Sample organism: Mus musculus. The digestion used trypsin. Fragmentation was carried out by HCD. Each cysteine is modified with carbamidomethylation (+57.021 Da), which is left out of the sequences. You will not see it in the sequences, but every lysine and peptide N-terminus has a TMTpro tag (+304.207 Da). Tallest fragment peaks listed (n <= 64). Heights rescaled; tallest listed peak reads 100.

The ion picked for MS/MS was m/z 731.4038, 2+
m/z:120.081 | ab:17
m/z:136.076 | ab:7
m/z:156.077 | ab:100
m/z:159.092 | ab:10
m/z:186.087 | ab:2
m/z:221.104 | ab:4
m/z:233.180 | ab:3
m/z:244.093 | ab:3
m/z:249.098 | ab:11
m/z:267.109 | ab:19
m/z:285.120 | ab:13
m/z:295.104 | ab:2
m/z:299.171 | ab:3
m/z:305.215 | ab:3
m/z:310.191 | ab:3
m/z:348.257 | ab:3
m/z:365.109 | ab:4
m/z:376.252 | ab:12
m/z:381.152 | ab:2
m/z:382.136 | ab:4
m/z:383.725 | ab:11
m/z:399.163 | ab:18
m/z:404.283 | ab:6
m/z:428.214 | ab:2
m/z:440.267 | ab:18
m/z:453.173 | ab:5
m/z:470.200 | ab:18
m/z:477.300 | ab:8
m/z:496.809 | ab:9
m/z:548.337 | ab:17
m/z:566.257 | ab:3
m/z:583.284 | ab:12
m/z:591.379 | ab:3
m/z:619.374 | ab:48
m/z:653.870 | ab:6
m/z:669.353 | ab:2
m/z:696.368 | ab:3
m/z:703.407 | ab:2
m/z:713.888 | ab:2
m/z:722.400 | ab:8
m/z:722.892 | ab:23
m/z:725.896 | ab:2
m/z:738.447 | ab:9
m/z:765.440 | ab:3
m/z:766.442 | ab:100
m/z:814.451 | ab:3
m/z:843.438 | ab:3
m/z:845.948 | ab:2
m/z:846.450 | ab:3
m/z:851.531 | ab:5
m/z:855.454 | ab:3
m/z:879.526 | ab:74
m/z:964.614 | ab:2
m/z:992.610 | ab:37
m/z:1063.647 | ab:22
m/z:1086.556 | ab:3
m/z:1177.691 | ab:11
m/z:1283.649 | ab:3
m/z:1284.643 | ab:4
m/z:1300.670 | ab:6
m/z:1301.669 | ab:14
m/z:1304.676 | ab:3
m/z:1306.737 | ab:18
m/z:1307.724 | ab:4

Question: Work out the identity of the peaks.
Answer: 156.077: y1, 766.442: b5, 879.526: b6, 619.374: b4, 992.610: b7, 722.892: precursor-NH3²⁺, 1063.647: b8, 267.109: y2-H2O, 1306.737: b10, 470.200: y4, 399.163: y3, 120.081: imm F, 548.337: b3, 285.120: y2, 583.284: y5, 376.252: b1, 1177.691: b9, 738.447: a5, 477.300: b2, 722.400: precursor-H2O²⁺, 851.531: a6, 453.173: y4-NH3, 382.136: y3-NH3, 696.368: y6, 566.257: y5-NH3, 305.215: tag ion, 348.257: a1, 299.171: internal LAN, 1086.556: y10, 244.093: internal NE, 843.438: y7, 591.379: a4, 381.152: y3-H2O, 428.214: internal LANE, 186.087: internal AN, 964.614: a7

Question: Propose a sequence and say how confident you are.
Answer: ATAAFILANEH
Confidence: 99%

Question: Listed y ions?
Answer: y1, y2, y3, y4, y5, y6, y7 and y10.